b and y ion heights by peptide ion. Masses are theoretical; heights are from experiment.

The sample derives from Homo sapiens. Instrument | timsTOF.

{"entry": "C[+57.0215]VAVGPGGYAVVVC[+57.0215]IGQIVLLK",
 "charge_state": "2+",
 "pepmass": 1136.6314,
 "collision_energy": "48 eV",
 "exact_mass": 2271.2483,
 "Mz": [260.197, 331.143, 373.281, 430.212, 472.349, 487.233, 641.308, 770.513, 861.392, 883.598, 932.429, 1031.498, 1043.628, 1130.566, 1142.697, 1229.635, 1241.765, 1340.833, 1411.870],
 "ab": [32, 29, 66, 100, 29, 55, 47, 15, 29, 33, 21, 20, 46, 28, 16, 23, 26, 26, 34],
 "assignment": ["y2", "b3", "y3", "b4", "y4", "b5", "b7", "y7", "b9", "y8", "b10", "b11", "y9", "b12", "y10", "b13", "y11", "y12", "y13"]}

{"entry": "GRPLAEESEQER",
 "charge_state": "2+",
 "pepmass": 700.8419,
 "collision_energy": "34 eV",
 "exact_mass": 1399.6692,
 "Mz": [304.162, 432.220, 495.304, 561.263, 624.346, 648.295, 753.389, 777.337, 840.421, 906.380, 969.464, 977.417, 1090.501, 1097.522, 1187.554, 1226.565],
 "ab": [56, 100, 32, 42, 42, 85, 100, 44, 40, 59, 24, 71, 30, 35, 84, 28],
 "assignment": ["y2", "y3", "b5", "y4", "b6", "y5", "b7", "y6", "b8", "y7", "b9", "y8", "y9", "b10", "y10", "b11"]}

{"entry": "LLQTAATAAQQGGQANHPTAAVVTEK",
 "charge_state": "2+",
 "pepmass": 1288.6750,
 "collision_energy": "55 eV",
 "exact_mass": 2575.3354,
 "Mz": [377.203, 476.271, 575.340, 598.356, 646.377, 699.404, 915.515, 1097.595],
 "ab": [53, 66, 56, 81, 49, 100, 47, 70],
 "assignment": ["y3", "y4", "y5", "b6", "y6", "b7", "y9", "b11"]}

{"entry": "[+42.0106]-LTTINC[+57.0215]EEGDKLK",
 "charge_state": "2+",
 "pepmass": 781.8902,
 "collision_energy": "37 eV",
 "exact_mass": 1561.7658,
 "Mz": [358.197, 388.292, 471.281, 503.319, 560.340, 585.324, 689.383, 745.355, 978.456, 1003.440, 1092.499, 1175.489, 1205.583, 1306.631, 1407.678, 1416.667],
 "ab": [52, 57, 88, 41, 57, 79, 80, 62, 31, 31, 45, 80, 100, 41, 76, 58],
 "assignment": ["b3", "y3", "b4", "y4", "y5", "b5", "y6", "b6", "y8", "b8", "y9", "b10", "y10", "y11", "y12", "b12"]}

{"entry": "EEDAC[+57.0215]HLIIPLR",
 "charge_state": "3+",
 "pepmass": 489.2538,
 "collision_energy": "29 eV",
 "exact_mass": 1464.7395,
 "Mz": [288.203, 385.256, 431.287, 498.340, 511.302, 546.821, 604.334, 611.424, 668.856, 724.508, 742.246, 855.330, 861.567, 1021.598, 1081.498],
 "ab": [26, 100, 71, 46, 36, 28, 26, 39, 31, 19, 25, 31, 19, 15, 24],
 "assignment": ["y2", "y3", "y7(2+)", "y4", "y8(2+)", "y9(2+)", "y10(2+)", "y5", "y11(2+)", "y6", "b6", "b7", "y7", "y8", "b9"]}

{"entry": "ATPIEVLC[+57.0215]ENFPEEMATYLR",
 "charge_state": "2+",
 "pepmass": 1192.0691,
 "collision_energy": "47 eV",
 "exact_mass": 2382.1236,
 "Mz": [383.229, 451.266, 512.271, 552.314, 611.340, 623.351, 724.424, 754.392, 883.434, 884.455, 1012.477, 1013.497, 1109.530, 1127.540, 1274.609, 1371.661, 1499.683, 1659.714],
 "ab": [32, 52, 41, 95, 57, 62, 75, 38, 100, 23, 36, 34, 41, 70, 50, 31, 38, 62],
 "assignment": ["b4", "y3", "b5", "y4", "b6", "y5", "b7", "y6", "y7", "b8", "y8", "b9", "y9", "b10", "b11", "b12", "y12", "y13"]}

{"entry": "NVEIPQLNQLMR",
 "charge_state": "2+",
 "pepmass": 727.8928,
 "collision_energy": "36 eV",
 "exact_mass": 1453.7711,
 "Mz": [214.119, 306.159, 343.161, 419.243, 456.245, 547.302, 661.345, 774.429, 902.488, 999.540, 1036.542, 1112.625, 1241.667],
 "ab": [40, 22, 61, 39, 27, 39, 24, 15, 19, 100, 18, 20, 14],
 "assignment": ["b2", "y2", "b3", "y3", "b4", "y4", "y5", "y6", "y7", "y8", "b9", "y9", "y10"]}

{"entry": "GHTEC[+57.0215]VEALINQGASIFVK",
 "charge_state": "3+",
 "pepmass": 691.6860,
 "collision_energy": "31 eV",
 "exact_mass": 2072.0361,
 "Mz": [342.642, 393.250, 425.245, 442.682, 482.267, 499.224, 506.334, 538.809, 555.766, 593.366, 595.351, 612.788, 630.869, 664.403, 676.817, 684.277, 705.328, 721.424, 744.925, 813.320, 849.483, 884.357, 963.526, 997.441, 1076.610, 1110.525, 1189.694, 1224.568],
 "ab": [42, 33, 60, 100, 36, 70, 33, 35, 83, 44, 49, 28, 44, 28, 54, 21, 24, 61, 63, 32, 24, 22, 38, 76, 27, 31, 18, 19],
 "assignment": ["b6(2+)", "y3", "y8(2+)", "b8(2+)", "y9(2+)", "b9(2+)", "y4", "y10(2+)", "b10(2+)", "y5", "y11(2+)", "b11(2+)", "y12(2+)", "y6", "b12(2+)", "b6", "b13(2+)", "y7", "y14(2+)", "b7", "y8", "b8", "y9", "b9", "y10", "b10", "y11", "b11"]}

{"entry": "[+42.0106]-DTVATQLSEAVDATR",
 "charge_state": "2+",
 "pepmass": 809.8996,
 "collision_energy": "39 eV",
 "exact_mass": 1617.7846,
 "Mz": [259.092, 429.198, 462.231, 530.246, 561.299, 632.336, 761.379, 771.388, 848.411, 858.420, 961.495, 1089.553, 1190.601, 1261.638],
 "ab": [88, 35, 100, 53, 40, 53, 61, 54, 42, 50, 61, 57, 29, 71],
 "assignment": ["b2", "b4", "y4", "b5", "y5", "y6", "y7", "b7", "y8", "b8", "y9", "y10", "y11", "y12"]}

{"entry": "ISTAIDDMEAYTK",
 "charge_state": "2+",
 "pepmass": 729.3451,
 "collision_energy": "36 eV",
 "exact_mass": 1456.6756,
 "Mz": [248.160, 302.171, 373.208, 411.224, 482.261, 486.292, 601.319, 611.304, 716.346, 742.344, 857.371, 972.398, 976.429, 1085.482, 1156.519, 1257.567, 1344.599],
 "ab": [50, 15, 63, 26, 19, 37, 27, 41, 47, 42, 50, 100, 13, 55, 45, 20, 35],
 "assignment": ["y2", "b3", "b4", "y3", "y4", "b5", "b6", "y5", "b7", "y6", "y7", "y8", "b9", "y9", "y10", "y11", "y12"]}

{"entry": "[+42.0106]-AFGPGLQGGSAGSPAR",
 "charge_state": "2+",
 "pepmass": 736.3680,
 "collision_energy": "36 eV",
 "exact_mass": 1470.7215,
 "Mz": [261.123, 318.145, 343.209, 430.241, 472.219, 487.262, 558.299, 585.303, 645.331, 702.353, 713.362, 759.374, 770.383, 887.433, 914.437, 1000.517, 1042.495, 1057.538, 1154.591, 1211.613],
 "ab": [43, 25, 21, 58, 93, 44, 45, 77, 56, 23, 64, 100, 31, 51, 26, 17, 16, 39, 31, 24],
 "assignment": ["b2", "b3", "y3", "y4", "b5", "y5", "y6", "b6", "y7", "y8", "b7", "y9", "b8", "y10", "b10", "y11", "b12", "y12", "y13", "y14"]}